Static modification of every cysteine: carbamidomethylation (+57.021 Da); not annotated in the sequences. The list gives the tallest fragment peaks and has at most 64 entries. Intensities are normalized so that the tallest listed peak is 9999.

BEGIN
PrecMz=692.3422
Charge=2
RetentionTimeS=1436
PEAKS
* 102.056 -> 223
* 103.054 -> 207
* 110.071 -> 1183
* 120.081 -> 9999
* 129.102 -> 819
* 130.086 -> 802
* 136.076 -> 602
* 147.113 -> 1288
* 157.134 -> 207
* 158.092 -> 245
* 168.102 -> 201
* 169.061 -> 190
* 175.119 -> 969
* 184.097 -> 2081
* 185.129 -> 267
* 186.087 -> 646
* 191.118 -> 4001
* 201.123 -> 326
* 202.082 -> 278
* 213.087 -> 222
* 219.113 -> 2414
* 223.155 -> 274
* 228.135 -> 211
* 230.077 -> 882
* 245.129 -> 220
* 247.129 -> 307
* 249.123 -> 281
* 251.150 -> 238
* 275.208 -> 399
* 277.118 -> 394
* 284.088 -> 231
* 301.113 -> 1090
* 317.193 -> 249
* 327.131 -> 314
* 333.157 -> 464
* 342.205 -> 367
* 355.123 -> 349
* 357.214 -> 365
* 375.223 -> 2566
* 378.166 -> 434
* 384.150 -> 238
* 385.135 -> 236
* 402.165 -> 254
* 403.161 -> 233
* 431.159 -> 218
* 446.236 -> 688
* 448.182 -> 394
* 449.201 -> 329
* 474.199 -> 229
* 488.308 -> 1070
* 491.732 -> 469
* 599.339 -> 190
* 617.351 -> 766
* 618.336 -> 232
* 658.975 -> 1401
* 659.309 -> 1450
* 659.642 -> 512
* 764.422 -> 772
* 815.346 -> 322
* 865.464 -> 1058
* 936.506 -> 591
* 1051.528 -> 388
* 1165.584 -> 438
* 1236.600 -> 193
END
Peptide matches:
1. FANDATFEIK[+100.0160]K: 90%
Calculated mass: 1382.6718 Da
Error: -1.4 ppm
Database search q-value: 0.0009
Organism: Mus musculus
Observed mass: 1382.670 Da
Cleavage: one end was not made by the enzyme
Residues the ladder does not order: none
Fragment ions: 147.113 (y1+) | 375.223 (y2+) | 488.308 (y3+) | 617.351 (y4+) | 764.422 (y5+) | 865.464 (y6+) | 936.506 (y7+) | 1051.528 (y8+) | 1165.584 (y9+) | 1236.600 (y10+) | 219.113 (b2+) | 333.157 (b3+) | 448.182 (b4+) | 129.102 (y1-H2O+) | 130.086 (y1-NH3+) | 357.214 (y2-H2O+) | 599.339 (y4-H2O+) | 431.159 (b4-NH3+) | 191.118 (a2+) | 158.092 (internal AN-CO) | 186.087 (internal AN) | 202.082 (internal ND-CO) | 230.077 (internal ND) | 249.123 (internal TF) | 277.118 (internal FE) | 301.113 (internal AND) | 342.205 (internal IK[+100.0160]) | 378.166 (internal TFE) | 402.165 (internal NDAT) | 449.201 (internal ATFE) | 102.056 (Imm-E) | 120.081 (Imm-F)

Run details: The sample comes from Mus musculus. Sample details: strain: C57BL/6; material: brain tissue; treatment: sham (saline injection); time: 3 days after surgery; extract: succinyllysine-enriched peptides. The enzyme used for digestion was trypsin. The fragmentation method was HCD, and the measurements were made on Q Exactive HF.